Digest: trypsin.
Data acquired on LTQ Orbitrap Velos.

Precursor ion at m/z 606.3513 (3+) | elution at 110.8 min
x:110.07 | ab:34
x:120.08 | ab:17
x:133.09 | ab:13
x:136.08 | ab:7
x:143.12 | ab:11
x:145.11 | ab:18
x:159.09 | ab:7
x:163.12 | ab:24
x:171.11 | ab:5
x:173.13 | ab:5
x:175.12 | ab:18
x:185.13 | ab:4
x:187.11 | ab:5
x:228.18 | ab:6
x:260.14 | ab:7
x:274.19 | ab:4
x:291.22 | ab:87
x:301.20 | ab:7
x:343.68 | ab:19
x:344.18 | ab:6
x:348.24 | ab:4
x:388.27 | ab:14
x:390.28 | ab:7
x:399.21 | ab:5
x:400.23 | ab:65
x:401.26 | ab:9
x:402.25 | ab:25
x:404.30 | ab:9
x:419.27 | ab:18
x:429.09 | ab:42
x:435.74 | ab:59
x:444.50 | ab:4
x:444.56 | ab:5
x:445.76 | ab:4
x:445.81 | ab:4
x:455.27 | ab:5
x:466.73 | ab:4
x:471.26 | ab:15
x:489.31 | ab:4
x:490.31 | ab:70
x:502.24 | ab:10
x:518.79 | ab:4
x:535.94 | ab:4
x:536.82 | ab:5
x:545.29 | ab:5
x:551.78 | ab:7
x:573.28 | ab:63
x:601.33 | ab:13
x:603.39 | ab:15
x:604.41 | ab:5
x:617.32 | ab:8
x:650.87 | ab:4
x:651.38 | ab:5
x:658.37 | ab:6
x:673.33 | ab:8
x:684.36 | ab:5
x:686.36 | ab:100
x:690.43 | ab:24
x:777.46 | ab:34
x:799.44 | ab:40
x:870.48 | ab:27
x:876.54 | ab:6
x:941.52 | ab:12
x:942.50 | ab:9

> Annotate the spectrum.
143.12 int. AV-28, 171.11 int. AV, 187.11 int. VS, 274.19 y1-17, 291.22 y1, 401.26 y2-18, 402.25 y2-17, 419.27 y2, 490.31 y3, 502.24 b4, 573.28 b5, 603.39 y4, 658.37 a6, 686.36 b6, 690.43 y5, 777.46 y6, 799.44 b7, 870.48 b8, 941.52 b9

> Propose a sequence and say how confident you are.
[iTRAQ4plex]-NDGAAILAAVSSIAQK[iTRAQ4plex]
Match probability: 0.99
Lower-ranked matches: nothing close

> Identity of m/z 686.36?
m/z 686.36 is labelled b6, which refers to the first 6 residues (NDGAAI), charge 1+.